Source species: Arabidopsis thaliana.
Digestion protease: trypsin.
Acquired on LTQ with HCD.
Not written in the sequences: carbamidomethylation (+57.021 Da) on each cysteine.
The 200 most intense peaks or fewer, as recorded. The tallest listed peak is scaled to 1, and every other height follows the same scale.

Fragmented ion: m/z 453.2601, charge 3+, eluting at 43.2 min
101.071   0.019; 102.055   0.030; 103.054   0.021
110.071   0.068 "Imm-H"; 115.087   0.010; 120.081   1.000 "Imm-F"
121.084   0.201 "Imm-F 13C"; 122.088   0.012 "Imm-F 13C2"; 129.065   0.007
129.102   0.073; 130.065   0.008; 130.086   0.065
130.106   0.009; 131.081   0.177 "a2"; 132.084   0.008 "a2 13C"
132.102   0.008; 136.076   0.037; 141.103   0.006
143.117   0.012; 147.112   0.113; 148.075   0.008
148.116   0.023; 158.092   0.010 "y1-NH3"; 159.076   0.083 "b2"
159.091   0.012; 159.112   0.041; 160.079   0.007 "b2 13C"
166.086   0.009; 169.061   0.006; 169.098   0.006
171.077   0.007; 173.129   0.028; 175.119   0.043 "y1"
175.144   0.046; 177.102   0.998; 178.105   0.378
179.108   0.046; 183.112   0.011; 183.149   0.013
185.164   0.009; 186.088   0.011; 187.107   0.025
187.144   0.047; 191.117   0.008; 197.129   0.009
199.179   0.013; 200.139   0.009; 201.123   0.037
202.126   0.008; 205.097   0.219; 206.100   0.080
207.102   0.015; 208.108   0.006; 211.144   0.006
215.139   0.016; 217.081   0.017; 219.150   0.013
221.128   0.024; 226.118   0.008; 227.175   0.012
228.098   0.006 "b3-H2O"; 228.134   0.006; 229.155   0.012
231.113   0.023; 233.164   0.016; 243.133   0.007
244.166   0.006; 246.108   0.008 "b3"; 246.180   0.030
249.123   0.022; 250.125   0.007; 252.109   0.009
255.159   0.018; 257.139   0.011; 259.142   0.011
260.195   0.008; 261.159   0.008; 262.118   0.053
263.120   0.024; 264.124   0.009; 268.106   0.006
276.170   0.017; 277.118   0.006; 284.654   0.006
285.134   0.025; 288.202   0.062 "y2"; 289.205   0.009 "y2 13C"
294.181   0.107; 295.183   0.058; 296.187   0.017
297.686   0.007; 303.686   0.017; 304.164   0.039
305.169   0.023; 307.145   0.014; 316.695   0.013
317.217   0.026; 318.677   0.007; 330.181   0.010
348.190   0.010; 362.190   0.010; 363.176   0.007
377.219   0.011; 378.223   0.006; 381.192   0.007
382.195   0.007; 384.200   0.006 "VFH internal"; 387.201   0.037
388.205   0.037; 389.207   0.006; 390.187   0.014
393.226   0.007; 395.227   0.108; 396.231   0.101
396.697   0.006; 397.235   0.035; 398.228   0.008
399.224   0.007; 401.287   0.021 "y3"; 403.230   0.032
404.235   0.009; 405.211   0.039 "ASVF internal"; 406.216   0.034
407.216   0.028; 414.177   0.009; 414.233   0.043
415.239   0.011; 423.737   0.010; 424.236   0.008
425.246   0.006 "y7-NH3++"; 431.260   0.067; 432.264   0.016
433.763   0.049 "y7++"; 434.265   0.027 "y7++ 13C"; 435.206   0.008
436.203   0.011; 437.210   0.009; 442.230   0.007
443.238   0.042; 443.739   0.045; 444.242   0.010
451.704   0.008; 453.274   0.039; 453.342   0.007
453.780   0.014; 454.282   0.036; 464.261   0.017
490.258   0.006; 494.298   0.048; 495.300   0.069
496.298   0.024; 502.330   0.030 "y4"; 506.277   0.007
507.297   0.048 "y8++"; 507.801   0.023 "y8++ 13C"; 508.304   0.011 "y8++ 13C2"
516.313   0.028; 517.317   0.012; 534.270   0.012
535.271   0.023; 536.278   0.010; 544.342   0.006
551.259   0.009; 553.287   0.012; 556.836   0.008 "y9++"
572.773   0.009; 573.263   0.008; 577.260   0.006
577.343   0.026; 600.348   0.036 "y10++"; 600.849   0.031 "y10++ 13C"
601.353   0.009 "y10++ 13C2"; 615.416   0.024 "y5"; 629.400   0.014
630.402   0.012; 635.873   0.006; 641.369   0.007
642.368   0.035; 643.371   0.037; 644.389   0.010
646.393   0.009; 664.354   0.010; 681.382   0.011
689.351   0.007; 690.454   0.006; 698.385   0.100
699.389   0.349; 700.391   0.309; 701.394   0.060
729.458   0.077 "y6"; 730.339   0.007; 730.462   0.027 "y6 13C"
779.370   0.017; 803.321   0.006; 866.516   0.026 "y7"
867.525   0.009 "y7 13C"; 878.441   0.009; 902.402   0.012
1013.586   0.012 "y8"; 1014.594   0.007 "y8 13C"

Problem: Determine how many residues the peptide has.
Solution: 12 residues.

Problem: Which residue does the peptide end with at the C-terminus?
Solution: Arginine, symbol R.

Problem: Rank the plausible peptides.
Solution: SASVFHNLTLLR
How sure: secure, 99%

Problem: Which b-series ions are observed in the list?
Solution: b2 and b3.

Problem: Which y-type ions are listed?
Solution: y1, y2, y3, y4, y5, y6, y7, y8, y9 and y10.

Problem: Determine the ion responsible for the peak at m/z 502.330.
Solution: m/z 502.330 represents y4, namely the last 4 residues (TLLR), charge 1+.